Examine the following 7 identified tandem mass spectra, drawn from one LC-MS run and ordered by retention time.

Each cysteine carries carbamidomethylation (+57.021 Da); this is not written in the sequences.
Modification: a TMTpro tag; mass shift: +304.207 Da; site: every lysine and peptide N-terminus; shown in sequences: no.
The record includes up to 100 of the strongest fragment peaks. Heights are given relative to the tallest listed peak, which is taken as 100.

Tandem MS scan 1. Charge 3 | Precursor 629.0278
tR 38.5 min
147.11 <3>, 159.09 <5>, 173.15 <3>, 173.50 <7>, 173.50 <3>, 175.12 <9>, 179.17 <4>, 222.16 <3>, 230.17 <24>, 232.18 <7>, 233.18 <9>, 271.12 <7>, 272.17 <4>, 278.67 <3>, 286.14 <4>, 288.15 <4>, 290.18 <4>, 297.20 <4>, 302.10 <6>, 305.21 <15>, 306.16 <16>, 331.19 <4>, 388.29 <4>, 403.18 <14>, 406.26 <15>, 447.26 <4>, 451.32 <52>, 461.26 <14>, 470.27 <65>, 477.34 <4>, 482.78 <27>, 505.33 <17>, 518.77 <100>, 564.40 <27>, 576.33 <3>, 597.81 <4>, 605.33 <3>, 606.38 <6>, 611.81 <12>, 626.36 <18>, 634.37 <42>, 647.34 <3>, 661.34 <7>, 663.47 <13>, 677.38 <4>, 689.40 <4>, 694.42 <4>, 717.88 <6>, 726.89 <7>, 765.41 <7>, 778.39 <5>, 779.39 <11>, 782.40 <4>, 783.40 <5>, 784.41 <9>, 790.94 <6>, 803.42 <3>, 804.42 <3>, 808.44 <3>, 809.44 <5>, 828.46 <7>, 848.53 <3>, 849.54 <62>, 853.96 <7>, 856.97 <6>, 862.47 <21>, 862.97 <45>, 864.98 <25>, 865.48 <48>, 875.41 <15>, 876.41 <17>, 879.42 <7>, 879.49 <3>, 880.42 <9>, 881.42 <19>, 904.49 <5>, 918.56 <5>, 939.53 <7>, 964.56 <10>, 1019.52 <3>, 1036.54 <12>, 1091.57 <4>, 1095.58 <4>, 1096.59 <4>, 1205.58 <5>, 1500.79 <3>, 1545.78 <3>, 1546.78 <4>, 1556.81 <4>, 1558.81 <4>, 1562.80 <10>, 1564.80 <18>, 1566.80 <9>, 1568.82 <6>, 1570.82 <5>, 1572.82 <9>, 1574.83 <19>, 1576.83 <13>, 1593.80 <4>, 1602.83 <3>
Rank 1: TVEMRDGEVIK, confident, 99%
Calculated monoisotopic mass: 1884.0636 Da
Mass error: -1.1 ppm
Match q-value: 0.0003
Fragment matches: 518.77 b6 2+, 849.54 y5, 451.32 y1, 634.37 b3, 482.78 y6 2+, 564.40 y2, 626.36 y8 2+, 505.33 b2, 406.26 b1, 305.21 cleaved tag, 403.18 int(MRD), 461.26 b5 2+, 663.47 y3, 611.81 b8 2+, 1036.54 b6, 964.56 y6, 765.41 b4, 661.34 b9 2+, 606.38 a3, 302.10 int(DGE), 717.88 b10 2+, 904.49 b5-NH3, 1205.58 b8-NH3, 286.14 int(GEV), 477.34 a2, 1019.52 b6-NH3

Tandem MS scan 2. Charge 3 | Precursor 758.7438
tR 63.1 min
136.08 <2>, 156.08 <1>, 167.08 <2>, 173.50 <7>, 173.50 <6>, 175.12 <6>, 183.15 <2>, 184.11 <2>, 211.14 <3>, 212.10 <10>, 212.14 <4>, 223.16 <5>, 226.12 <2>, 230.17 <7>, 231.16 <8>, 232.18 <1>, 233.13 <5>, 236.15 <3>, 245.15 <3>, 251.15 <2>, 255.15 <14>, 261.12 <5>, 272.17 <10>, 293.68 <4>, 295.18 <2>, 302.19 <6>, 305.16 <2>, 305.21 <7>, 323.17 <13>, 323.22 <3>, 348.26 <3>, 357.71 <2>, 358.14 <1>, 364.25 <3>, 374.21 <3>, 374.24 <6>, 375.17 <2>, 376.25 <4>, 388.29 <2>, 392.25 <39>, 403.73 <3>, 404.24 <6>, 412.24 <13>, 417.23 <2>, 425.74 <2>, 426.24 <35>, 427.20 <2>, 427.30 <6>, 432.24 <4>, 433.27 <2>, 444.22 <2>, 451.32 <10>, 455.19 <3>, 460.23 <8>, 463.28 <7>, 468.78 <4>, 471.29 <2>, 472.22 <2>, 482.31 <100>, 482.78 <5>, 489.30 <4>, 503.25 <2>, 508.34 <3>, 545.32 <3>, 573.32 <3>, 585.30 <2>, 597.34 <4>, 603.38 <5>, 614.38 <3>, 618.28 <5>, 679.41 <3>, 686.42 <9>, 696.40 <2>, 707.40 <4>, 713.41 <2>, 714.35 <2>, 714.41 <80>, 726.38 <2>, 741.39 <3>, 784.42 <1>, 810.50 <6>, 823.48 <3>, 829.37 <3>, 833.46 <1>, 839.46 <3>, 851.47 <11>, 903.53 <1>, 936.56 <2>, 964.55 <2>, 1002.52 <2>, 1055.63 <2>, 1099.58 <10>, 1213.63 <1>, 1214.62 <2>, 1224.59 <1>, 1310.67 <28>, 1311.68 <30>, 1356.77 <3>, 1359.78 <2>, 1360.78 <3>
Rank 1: SPPQHIPNPYLEDPIPR, confident, 99%
Calculated monoisotopic mass: 2273.2129 Da
Mass error: -1.5 ppm
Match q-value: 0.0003
Fragment matches: 482.31 y4, 714.41 b4, 392.25 b1, 426.24 b5 2+, 1311.68 y11 iso1, 1310.67 y11, 255.15 y2-NH3, 323.17 int(PPQ), 851.47 b5, 1099.58 y9, 212.10 int(PN), 272.17 y2, 686.42 a4, 460.23 int(PPQH), 305.21 cleaved tag, 175.12 y1, 233.13 int(PY-CO), 618.28 int(PYLED), 261.12 int(PY), 482.78 b6 2+, 223.16 int(HI-CO), 489.30 b2, 597.34 y5, 573.32 int(PPQHI), 823.48 a5, 364.25 a1, 211.14 int(IP), 374.21 int(PYL), 839.46 y7, 226.12 int(PQ), 714.35 int(PNPYLE), 964.55 b6, 471.29 b2-H2O, 472.22 int(PNPY), 183.15 int(IP-CO), 251.15 int(HI), 136.08 imm. Y, 184.11 int(PN-CO), 1002.52 y8, 936.56 a6, 726.38 y6, 417.23 b5-H2O 2+, 585.30 int(PNPYL), 1214.62 y10 iso1, 503.25 int(PYLE), 375.17 int(NPY), 696.40 b4-H2O, 1213.63 y10, 833.46 b5-H2O

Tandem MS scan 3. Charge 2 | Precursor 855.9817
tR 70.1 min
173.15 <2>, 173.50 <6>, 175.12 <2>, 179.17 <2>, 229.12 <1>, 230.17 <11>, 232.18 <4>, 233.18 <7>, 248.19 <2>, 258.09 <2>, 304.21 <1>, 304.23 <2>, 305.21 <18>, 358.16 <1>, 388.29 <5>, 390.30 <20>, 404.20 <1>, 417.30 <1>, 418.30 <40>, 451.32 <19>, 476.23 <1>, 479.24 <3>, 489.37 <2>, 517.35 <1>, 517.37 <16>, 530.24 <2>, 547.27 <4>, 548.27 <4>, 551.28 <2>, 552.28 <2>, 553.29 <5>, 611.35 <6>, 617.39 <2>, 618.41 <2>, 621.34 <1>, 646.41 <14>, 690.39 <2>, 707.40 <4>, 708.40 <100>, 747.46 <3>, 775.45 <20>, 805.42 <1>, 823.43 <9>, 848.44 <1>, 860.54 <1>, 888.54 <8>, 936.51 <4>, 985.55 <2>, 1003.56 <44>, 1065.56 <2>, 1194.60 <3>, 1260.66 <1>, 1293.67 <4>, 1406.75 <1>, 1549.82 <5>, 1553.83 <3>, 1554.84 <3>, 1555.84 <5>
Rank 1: IVEELDPCK, confident, 99%
Calculated monoisotopic mass: 1709.9519 Da
Mass error: -1.8 ppm
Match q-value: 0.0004
Fragment matches: 708.40 y3, 1003.56 b6, 418.30 b1, 775.45 b4, 390.30 a1, 451.32 y1, 305.21 cleaved tag, 517.37 b2, 646.41 b3, 823.43 y4, 888.54 b5, 611.35 y2, 936.51 y5, 1293.67 y8, 1194.60 y7, 747.46 a4, 1065.56 y6, 618.41 a3, 258.09 int(PC), 690.39 y3-H2O, 985.55 b6-H2O, 489.37 a2, 358.16 int(VEE), 860.54 a5, 805.42 y4-H2O, 1260.66 b8, 229.12 int(VE)

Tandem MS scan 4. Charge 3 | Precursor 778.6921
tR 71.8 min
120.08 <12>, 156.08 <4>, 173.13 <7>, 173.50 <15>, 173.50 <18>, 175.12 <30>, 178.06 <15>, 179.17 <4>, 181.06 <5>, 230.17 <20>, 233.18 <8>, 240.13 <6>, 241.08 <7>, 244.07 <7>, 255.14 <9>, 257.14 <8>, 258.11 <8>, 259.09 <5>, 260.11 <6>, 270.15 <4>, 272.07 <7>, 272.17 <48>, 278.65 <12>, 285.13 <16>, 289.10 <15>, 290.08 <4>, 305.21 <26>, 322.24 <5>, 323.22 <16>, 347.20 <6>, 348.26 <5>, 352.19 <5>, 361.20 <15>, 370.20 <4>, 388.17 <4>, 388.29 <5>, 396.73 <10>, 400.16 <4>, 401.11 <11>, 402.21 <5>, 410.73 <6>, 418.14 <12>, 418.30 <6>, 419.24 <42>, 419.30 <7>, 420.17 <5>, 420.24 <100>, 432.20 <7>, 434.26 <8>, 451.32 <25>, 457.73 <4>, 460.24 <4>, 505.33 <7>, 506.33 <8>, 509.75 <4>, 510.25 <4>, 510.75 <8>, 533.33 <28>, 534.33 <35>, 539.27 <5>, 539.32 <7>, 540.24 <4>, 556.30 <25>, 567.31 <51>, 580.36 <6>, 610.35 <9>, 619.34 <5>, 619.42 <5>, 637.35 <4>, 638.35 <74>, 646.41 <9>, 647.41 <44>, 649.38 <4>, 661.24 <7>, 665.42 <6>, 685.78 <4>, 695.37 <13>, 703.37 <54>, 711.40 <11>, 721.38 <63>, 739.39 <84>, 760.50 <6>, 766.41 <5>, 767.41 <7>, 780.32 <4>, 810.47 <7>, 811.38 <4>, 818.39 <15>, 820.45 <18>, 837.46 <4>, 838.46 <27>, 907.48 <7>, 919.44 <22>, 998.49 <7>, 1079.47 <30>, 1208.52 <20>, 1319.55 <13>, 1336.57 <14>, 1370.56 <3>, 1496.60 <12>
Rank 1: DFATVCQECTDFHFPR, confident, 99%
Calculated monoisotopic mass: 2333.0530 Da
Mass error: +0.6 ppm
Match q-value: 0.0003
Fragment matches: 420.24 b1, 739.39 b4, 638.35 b3, 721.38 b4-H2O, 703.37 y5, 567.31 b2, 272.17 y2, 419.24 y3, 1079.47 y8, 175.12 y1, 838.46 b5, 305.21 cleaved tag, 556.30 y4, 919.44 y7, 1208.52 y9, 820.45 b5-H2O, 285.13 int(FH), 818.39 y6, 289.10 int(CQ), 1336.57 y10, 1319.55 y10-NH3, 1496.60 y11, 120.08 imm. F, 418.14 int(CQE), 278.65 y4 2+, 711.40 a4, 610.35 a3, 255.14 y2-NH3, 257.14 int(FH-CO), 258.11 int(QE), 432.20 int(FHF), 998.49 b6, 272.07 int(EC-H2O), 539.32 a2, 810.47 a5, 260.11 int(VC), 352.19 y5 2+, 402.21 y3-NH3, 539.27 y4-NH3, 400.16 int(DFH), 290.08 int(EC), 540.24 y8 2+, 388.17 int(VCQ)

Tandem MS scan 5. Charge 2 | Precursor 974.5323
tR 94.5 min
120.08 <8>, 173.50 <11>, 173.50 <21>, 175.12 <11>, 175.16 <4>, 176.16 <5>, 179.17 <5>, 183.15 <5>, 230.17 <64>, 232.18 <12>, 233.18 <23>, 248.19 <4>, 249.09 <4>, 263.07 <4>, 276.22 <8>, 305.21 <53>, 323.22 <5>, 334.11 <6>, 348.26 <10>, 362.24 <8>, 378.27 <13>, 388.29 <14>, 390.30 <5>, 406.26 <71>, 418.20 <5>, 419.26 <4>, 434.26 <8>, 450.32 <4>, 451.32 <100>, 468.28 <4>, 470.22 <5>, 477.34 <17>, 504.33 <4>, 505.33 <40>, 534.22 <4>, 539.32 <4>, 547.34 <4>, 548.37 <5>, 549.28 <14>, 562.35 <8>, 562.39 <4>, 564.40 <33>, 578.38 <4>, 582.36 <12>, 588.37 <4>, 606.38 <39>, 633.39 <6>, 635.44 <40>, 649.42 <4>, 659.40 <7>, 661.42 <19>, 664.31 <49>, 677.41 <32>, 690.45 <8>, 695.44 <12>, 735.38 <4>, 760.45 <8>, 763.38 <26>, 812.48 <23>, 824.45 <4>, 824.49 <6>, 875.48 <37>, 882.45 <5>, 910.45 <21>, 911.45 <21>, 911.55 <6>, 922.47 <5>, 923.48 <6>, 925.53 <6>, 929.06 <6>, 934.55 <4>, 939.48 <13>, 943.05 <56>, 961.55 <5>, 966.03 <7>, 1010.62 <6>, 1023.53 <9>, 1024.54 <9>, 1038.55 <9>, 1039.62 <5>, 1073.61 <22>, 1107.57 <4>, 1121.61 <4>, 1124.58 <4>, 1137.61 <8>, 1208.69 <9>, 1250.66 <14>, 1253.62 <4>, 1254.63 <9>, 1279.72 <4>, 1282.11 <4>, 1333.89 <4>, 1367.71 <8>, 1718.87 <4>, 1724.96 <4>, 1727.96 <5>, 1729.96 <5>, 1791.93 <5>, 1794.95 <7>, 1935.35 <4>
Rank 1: EDDVFLTELMK, confident, 99%
Calculated monoisotopic mass: 1947.0520 Da
Mass error: -1.0 ppm
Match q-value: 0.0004
Fragment matches: 451.32 y1, 406.26 a1, 305.21 cleaved tag, 664.31 b3, 763.38 b4, 911.45 b5 iso1, 910.45 b5, 549.28 b2, 582.36 y2, 695.44 y3, 1024.54 b6 iso1, 1023.53 b6, 434.26 b1, 120.08 imm. F, 966.03 precursor-NH3 2+, 925.53 y5, 824.49 y4, 882.45 a5, 1253.62 b8, 735.38 a4, 1124.58 b7

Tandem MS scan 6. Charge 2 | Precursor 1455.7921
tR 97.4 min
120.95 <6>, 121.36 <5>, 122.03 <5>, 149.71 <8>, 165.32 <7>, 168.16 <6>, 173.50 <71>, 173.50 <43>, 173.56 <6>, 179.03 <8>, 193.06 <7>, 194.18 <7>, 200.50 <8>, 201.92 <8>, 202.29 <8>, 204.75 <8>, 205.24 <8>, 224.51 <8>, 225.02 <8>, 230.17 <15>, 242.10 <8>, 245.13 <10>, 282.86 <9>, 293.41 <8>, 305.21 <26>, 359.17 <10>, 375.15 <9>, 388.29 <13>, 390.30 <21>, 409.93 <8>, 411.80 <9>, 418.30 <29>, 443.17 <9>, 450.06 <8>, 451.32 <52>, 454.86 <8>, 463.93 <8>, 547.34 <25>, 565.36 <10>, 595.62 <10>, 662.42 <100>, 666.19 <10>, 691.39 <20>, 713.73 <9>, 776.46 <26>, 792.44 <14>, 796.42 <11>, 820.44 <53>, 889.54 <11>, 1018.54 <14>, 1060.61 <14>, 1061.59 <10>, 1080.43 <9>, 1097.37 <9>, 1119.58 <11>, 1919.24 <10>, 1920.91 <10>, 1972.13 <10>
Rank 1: IEGSEPTTPFNLFIGNLNPNK, confident, 99%
Calculated monoisotopic mass: 2909.5784 Da
Mass error: -3.0 ppm
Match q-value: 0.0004
Fragment matches: 662.42 y3, 820.44 b5, 451.32 y1, 418.30 b1, 305.21 cleaved tag, 776.46 y4, 547.34 b2, 390.30 a1, 691.39 b4, 792.44 a5, 1018.54 b7, 1060.61 y7, 1119.58 b8, 889.54 y5, 565.36 y2, 359.17 int(PFN), 245.13 int(PF)

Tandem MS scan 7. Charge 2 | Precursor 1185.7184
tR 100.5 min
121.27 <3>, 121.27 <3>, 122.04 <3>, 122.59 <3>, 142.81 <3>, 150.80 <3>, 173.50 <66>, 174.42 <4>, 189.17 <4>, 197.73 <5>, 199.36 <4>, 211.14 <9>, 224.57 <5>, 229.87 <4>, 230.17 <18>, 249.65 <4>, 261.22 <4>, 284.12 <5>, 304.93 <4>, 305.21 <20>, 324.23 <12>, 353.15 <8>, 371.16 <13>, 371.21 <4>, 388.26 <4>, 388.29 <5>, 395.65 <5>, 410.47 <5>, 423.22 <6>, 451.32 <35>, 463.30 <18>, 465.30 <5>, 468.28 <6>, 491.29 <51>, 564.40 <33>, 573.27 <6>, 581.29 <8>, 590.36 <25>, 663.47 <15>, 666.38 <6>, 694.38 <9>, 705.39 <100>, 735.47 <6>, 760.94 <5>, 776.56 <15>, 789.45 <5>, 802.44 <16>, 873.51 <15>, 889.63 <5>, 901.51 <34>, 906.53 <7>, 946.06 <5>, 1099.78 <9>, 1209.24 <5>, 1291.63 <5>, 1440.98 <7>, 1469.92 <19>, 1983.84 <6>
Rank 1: WVDPVPEGSPLLLVLK, confident, 99%
Calculated monoisotopic mass: 2369.4220 Da
Mass error: +0.1 ppm
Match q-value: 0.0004
Fragment matches: 705.39 b3, 491.29 b1, 451.32 y1, 901.51 b5, 564.40 y2, 590.36 b2, 305.21 cleaved tag, 1469.92 y11, 463.30 a1, 802.44 b4, 776.56 y4, 663.47 y3, 873.51 a5, 371.16 int(PEGS), 324.23 int(PLL), 1099.78 y7, 211.14 int(PL), 581.29 int(PEGSPL), 423.22 int(PVPE), 735.47 y11 2+, 889.63 y5, 284.12 int(PEG)

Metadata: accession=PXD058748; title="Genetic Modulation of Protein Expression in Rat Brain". Species of origin: Rattus norvegicus. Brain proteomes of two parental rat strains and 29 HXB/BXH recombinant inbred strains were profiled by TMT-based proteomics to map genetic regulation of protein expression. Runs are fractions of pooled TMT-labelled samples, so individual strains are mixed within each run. Digest: trypsin. Spectra were recorded on Orbitrap Fusion using HCD fragmentation.